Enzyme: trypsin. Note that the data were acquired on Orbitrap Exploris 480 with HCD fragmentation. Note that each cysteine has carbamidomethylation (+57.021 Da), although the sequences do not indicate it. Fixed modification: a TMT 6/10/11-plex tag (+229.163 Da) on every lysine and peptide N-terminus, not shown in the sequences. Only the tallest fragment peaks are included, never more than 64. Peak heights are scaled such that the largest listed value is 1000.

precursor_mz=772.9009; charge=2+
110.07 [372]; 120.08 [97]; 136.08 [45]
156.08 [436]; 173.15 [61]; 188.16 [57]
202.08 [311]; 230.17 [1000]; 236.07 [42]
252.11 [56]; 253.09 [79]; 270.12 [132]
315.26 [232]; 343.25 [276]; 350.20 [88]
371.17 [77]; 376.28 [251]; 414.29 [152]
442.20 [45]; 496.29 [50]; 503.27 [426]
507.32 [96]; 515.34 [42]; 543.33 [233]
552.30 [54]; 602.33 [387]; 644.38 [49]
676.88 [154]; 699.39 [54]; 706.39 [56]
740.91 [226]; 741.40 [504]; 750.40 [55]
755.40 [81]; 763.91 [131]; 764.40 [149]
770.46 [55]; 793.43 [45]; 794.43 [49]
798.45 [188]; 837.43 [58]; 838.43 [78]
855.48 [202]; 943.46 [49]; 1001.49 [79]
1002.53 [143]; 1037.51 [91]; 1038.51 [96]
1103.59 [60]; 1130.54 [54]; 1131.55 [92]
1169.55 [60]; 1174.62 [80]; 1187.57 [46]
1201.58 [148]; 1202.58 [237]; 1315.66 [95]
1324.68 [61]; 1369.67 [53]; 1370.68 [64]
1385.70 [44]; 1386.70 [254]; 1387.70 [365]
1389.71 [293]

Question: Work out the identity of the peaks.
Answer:
156.08	y1 +H
270.12	y2 +N
371.17	y3 +T
442.20	y4 +A
943.46	y9
503.27	b3 +TGD
602.33	b4 +V
699.39	b5 +P
798.45	b6 +V
855.48	b7 +G
1103.59	b9 +FT
1174.62	b10 +A
1389.71	b12 +TN
252.11	y2-H2O
253.09	y2-NH3
770.46	a6
110.07	Imm-H
120.08	Imm-F
230.17	cleaved tag

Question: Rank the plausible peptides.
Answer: {"TGDVPVGFTATNH": 0.99}

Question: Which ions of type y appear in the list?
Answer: y1, y2, y3, y4 and y9.